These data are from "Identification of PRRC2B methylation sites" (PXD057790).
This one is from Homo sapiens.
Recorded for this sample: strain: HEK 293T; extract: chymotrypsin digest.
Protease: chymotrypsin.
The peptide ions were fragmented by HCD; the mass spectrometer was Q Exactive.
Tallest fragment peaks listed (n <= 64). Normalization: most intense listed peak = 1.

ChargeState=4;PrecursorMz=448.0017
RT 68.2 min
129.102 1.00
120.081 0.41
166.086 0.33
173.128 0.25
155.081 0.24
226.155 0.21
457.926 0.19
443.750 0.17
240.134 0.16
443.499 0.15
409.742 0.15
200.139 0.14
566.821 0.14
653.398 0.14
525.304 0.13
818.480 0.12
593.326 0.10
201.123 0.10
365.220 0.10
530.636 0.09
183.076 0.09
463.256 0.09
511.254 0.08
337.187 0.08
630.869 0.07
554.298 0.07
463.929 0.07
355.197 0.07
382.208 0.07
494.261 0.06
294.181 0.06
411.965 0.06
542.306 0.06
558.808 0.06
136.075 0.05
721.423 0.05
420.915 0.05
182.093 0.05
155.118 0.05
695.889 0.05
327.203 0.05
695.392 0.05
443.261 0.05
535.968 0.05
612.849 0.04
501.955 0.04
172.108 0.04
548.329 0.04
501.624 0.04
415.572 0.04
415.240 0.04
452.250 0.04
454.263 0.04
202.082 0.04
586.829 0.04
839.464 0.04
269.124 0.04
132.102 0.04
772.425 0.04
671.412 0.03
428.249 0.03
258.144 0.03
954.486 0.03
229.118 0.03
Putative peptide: QASIEKGGSLPKVEAKF - very strong
Mods: none
Theoretical neutral mass: 1787.9781 Da
Error: -0.3 ppm
Intensity explained: 51%
Protein: Nucleophosmin (NPM1, P06748)
Taxon: Homo sapiens
Observed mass: 1787.978 Da
Termini: one end was not made by the enzyme
Stretches of unproven order: Q1-A2, G7-L10
Marked peaks:
* 166.086 = y1
* 294.181 = y2
* 365.220 = y3
* 494.261 = y4
* 593.326 = y5
* 721.423 = y6
* 818.480 = y7
* 409.742 = y7 2+
* 566.821 = y11 2+
* 630.869 = y12 2+
* 420.915 = y12 3+
* 695.392 = y13 2+
* 463.929 = y13 3+
* 501.624 = y14 3+
* 530.636 = y15 3+
* 182.093 = b2-H2O
* 183.076 = b2-NH3
* 269.124 = b3-H2O
* 382.208 = b4-H2O
* 511.254 = b5-H2O
* 954.486 = b10-NH3
* 172.108 = a2
* 443.499 = parent-H2O 4+
* 443.750 = parent-NH3 4+
* 202.082 = int(GGS)
* 240.134 = int(GSL-H2O)
* 258.144 = int(GSL)
* 355.197 = int(GSLP)
* 428.249 = int(IEKG)
* 454.263 = int(PKVE)
* 525.304 = int(PKVEA)
* 653.398 = int(PKVEAK)
* 120.081 = imm F
* 501.955 = y14 3+ iso1
* 695.889 = y13 2+ iso1